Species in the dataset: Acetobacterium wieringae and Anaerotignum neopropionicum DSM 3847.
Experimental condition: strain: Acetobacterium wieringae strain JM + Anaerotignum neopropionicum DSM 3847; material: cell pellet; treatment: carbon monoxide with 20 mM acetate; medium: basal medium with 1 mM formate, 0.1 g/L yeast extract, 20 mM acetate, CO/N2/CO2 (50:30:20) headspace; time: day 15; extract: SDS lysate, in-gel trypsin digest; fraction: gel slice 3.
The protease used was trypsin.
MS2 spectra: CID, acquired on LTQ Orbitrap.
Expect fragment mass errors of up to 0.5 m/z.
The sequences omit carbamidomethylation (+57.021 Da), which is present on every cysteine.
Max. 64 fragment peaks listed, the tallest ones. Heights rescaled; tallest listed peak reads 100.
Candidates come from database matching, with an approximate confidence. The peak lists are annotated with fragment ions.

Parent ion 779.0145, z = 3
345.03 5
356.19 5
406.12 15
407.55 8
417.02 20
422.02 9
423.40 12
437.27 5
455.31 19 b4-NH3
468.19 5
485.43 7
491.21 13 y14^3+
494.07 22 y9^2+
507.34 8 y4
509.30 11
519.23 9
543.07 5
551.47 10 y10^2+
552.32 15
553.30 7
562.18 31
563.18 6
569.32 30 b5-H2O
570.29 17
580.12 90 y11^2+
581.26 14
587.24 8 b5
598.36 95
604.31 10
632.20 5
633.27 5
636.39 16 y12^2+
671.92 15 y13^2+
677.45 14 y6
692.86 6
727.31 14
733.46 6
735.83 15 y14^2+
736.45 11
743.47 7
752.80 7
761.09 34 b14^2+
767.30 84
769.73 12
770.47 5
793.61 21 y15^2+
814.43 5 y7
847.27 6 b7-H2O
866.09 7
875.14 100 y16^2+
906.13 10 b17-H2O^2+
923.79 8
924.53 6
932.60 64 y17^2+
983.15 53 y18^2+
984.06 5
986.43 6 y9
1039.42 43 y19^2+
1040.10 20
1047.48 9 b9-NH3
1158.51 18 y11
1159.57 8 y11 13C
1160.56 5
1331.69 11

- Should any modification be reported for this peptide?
  Modifications to report: none.

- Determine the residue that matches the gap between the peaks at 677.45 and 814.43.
  Delta = 136.98; match: histidine (H) (residue mass 137.06).

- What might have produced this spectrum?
  QELTDYDQAIGDGDHGINMSR
Estimated confidence: high, 99%

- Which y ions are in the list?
  y4, y6, y7, y9, y10, y11, y12, y13, y14, y15, y16, y17, y18 and y19.

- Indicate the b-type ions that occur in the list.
  b5 and b14.